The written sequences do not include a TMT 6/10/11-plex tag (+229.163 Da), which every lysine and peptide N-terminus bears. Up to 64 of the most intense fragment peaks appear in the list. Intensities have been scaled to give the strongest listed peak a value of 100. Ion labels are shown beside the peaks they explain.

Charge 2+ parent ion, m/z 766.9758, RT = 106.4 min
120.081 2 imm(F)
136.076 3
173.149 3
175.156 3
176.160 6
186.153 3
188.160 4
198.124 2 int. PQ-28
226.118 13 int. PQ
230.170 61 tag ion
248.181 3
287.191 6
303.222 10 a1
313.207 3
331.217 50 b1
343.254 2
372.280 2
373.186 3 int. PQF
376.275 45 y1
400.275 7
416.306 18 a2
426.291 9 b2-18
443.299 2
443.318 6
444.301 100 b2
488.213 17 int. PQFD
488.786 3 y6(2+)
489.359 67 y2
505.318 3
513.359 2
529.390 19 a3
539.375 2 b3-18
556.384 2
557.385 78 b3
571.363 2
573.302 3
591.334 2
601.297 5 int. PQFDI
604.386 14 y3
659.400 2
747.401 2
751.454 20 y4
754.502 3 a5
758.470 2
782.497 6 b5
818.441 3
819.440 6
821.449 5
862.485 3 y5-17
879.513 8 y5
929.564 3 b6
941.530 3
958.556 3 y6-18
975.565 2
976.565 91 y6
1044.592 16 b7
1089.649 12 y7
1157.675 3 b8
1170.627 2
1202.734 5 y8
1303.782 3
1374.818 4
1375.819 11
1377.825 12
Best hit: TLLPQFDIK (prob. 99%)
Modifications: only the fixed ones; Precursor mass error: -0.6 ppm; Matched intensity: 85%; Bonds covered: 8 of 8; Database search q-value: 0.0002; Observed mass: 1531.937 Da

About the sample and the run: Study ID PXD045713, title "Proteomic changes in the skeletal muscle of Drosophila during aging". Species: Drosophila melanogaster. Recorded for this sample: run type: fraction series; strain: w1118; material: thorax (skeletal muscle), male; mixed conditions: age 1 week and 8 weeks; fraction: 10. Digestion was done with trypsin. Fragmentation: HCD; instrument: Orbitrap Fusion.